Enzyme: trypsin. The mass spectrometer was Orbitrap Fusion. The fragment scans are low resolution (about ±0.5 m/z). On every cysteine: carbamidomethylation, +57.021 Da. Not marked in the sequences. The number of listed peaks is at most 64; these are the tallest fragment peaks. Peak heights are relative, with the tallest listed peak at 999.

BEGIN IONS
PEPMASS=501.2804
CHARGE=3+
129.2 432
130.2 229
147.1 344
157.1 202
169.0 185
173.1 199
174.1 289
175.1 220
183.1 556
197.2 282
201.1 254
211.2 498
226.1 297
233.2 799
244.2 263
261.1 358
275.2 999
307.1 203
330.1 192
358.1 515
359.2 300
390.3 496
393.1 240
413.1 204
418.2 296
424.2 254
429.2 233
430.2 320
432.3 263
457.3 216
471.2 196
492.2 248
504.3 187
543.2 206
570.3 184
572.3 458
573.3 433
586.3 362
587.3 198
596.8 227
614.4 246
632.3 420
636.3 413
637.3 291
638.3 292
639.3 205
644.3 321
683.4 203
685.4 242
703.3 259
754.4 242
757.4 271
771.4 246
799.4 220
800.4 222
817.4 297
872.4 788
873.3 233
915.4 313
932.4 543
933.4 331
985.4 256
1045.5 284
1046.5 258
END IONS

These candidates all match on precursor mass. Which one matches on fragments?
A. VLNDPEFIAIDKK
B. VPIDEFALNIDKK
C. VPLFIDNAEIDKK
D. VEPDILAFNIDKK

Final answer: C, VPLFIDNAEIDKK.

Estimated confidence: 99%
Labelled peaks:
147.1  y1
275.2  y2
390.3  y3
632.3  y5
703.3  y6
817.4  y7
932.4  y8
1045.5  y9
596.8  y10²⁺
197.2  b2
457.3  b4
570.3  b5
685.4  b6
799.4  b7
129.2  y1-H2O
800.4  y7-NH3
169.0  a2
429.2  a4
614.4  b11²⁺ or y5-H2O
933.4  y8+i